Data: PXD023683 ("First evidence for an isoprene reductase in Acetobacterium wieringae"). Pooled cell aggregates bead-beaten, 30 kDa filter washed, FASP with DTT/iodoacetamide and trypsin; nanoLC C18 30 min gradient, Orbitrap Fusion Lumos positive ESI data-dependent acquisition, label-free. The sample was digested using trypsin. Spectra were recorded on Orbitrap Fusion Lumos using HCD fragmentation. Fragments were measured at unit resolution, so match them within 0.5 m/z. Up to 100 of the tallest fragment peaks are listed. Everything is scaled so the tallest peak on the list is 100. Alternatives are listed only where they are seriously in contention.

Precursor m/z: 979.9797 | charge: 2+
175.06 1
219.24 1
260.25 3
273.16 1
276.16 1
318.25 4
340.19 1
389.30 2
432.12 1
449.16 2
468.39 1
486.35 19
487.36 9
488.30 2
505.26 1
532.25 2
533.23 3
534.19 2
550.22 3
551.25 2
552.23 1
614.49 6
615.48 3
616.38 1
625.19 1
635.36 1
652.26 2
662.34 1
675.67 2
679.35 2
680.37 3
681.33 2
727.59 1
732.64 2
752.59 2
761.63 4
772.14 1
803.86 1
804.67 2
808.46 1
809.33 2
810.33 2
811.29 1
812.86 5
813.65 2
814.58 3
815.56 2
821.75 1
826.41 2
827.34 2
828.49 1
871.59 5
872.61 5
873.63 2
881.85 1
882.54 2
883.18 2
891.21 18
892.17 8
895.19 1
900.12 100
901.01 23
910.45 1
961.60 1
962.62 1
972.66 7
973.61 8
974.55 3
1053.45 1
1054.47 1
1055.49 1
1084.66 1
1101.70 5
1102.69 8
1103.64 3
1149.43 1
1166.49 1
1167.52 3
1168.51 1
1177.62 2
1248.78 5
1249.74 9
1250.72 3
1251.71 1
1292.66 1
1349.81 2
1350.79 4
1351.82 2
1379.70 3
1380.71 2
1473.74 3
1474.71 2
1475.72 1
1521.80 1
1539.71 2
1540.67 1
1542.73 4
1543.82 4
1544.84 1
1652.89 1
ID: VAFVYSDSEFGRDPIEK [0.90]
Modifications: none
Molecular formula: C89H131N21O29
Theoretical neutral mass: 1957.9422 Da
Precursor error: +1.4 ppm
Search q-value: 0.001
Explained peaks: b3 = 318.25, y4 = 486.35, y7 = 814.58, y12 = 1379.70, y12 13C = 1380.71, b13 = 1473.74, b13 13C = 1474.71